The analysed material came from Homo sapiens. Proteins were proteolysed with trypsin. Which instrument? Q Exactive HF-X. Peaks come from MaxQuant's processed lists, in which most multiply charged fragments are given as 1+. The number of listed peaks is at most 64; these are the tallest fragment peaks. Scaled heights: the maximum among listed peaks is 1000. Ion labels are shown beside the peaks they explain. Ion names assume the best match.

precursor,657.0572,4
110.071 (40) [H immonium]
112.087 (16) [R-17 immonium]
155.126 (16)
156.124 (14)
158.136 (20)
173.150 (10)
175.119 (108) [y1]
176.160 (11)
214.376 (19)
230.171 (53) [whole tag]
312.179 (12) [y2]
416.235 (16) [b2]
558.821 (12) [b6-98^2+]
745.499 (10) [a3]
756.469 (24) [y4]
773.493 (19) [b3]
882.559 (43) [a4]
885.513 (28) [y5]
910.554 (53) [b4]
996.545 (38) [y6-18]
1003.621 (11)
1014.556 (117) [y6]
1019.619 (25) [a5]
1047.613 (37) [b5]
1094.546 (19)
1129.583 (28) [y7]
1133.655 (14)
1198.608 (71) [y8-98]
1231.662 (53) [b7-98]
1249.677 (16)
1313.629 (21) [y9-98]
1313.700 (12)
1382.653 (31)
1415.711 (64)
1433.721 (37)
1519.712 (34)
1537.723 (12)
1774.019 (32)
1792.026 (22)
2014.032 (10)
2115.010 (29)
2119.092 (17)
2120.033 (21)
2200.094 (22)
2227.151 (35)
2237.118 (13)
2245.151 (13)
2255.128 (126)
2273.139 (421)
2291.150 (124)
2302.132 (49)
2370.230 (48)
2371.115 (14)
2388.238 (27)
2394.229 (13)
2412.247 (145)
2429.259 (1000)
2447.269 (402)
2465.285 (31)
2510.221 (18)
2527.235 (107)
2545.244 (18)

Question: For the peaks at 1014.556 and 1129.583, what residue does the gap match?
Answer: A residue mass of 115.027, that of aspartate (D), matches the observed gap of 115.027.

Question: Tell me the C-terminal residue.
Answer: Residue: arginine (R).

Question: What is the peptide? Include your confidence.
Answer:
1. [TMT6plex]-GEK[TMT6plex]HHS[Phospho]DS[Phospho]DEEK[TMT6plex]SHR	99%

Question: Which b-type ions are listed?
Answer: b2, b3, b4 and b5.

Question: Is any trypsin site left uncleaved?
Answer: The missed-cleavage count is 2, with no cut after K3 and K12.

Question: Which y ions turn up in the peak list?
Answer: y1, y2, y4, y5, y6 and y7.

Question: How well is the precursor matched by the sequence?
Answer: The calculated m/z comes out at 657.0570, for an error of +0.3 ppm.